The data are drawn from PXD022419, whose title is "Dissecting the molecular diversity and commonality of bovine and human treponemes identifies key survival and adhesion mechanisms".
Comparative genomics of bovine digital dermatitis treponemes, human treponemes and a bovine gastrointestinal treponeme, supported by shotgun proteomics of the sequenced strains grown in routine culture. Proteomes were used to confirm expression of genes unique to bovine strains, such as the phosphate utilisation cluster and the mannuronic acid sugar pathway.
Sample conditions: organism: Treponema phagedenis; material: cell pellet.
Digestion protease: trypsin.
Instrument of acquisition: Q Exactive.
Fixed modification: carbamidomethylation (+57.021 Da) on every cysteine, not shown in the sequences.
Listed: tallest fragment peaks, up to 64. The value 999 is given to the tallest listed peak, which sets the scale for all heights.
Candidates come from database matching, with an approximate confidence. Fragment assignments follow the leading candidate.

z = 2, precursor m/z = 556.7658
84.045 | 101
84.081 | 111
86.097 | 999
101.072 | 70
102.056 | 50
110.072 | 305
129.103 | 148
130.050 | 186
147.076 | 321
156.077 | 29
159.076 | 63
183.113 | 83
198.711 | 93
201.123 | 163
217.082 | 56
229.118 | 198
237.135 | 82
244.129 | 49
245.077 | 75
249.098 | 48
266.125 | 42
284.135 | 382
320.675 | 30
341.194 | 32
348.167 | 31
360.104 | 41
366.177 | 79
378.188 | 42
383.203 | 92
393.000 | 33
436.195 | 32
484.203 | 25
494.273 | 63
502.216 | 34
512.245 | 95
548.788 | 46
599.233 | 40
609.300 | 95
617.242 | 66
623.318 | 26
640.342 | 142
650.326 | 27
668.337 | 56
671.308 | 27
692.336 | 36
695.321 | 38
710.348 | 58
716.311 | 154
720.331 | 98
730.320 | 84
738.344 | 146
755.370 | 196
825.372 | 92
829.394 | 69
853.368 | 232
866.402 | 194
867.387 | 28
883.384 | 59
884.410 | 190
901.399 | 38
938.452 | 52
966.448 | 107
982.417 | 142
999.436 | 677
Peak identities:
ion	m/z
y1	147.076
y2	284.135
y3	383.203
y4	512.245
y5	640.342
y5++	320.675
y6	755.370
y6++	378.188
y7	884.410
y8	999.436
b2	229.118
b6	730.320
b7	829.394
b8	966.448
y1-NH3	130.050
y2-H2O	266.125
y3-NH3	366.177
y5-NH3	623.318
y6-NH3	738.344
y7-H2O	866.402
y7-NH3	867.387
y8-NH3	982.417
a2	201.123
a8	938.452
int DE-CO	217.082
int VH	237.135
int DK	244.129
int DE	245.077
int DED	360.104
int KEVH	494.273
int EDKE	502.216
imm. E-H2O	84.045
imm. K-NH3	84.081
imm. L/I	86.097
imm. Q	101.072
imm. E	102.056
imm. H	110.072
Top hit: IDEDKEVHQ
Match probability: 0.99
Lower-ranked matches: -
Formula: C46H73N13O19
Calculated mass: 1111.5146 Da
Error: +2.2 ppm
Bonds covered: 8 of 8
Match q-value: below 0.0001
From protein: Response regulator (FUT82_13040, A0A0B7GU24)
Position in protein: 227-235
Neutral mass: 1111.517 Da
Further peaks fit a co-eluting peptide: TGHTTVAVTEDGSAHGK [z=3] - b2 159.076, y3 341.194, b7 668.337, y7 671.308, y9 901.399